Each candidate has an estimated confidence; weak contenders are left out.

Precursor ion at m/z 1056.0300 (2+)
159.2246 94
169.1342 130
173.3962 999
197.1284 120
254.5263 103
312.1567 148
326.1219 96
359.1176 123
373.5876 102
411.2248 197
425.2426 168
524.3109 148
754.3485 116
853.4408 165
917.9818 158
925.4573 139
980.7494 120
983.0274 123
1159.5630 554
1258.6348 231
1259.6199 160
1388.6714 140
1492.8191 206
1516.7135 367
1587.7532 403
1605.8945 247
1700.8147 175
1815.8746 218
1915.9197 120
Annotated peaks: -
Ranking: no confident match
Observed mass: 2110.045 Da

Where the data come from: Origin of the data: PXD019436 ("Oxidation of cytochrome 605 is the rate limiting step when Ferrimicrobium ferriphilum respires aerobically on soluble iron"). Sample source (organism): Ferrimicrobium acidiphilum DSM 19497. Experimental condition: run type: fraction series; strain: DSM 19497; material: cells; fraction: basic reverse phase fraction 07. Proteolysis: trypsin. MS2 spectra: HCD, acquired on Orbitrap Fusion.